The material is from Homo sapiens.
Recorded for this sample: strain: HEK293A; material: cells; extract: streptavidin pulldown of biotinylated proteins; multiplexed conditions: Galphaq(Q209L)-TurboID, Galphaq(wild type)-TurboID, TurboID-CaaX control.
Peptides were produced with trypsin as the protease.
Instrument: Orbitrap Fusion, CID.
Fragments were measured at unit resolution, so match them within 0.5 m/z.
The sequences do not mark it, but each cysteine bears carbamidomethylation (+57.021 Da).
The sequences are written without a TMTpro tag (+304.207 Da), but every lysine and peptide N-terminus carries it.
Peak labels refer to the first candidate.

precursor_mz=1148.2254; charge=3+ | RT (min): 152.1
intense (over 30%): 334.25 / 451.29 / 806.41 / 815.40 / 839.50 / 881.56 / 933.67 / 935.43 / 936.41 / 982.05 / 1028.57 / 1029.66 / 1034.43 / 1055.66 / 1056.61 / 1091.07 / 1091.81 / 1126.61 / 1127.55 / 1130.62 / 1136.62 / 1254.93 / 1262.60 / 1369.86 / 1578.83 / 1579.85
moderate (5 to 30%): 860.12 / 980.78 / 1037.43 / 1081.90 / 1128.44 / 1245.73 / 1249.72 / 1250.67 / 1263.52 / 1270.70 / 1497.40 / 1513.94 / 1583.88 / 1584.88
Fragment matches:
806.41 → y6
935.43 → y7 +E
1034.43 → y8 +V
1262.60 → y10 +LD
1037.43 → b7
1136.62 → b8 +V
1249.72 → b9 +L
1578.83 → b12 +TDL
933.67 → b15 2+ +SAE
1091.07 → b18 2+ +SEV
1254.93 → b21 2+ +LDV
860.12 → b14-H2O 2+
1245.73 → b21-H2O 2+
334.25 → a1
980.78 → y17-H2O 2+ or y17-NH3 2+
936.41 → y7 iso1
1250.67 → b9 iso1
1263.52 → y10 iso1
1579.85 → b12 iso1
Best match: GTMSLQDVLTDLSAESEVLDVECEVQDR
How sure: 0.75
Runners-up: YSNVIFLEVDVDDCQDVASECEVK picked at isotope +1 (prob. 0.10)
The fragments do not clearly separate these candidates.
Observed mass: 3441.654 Da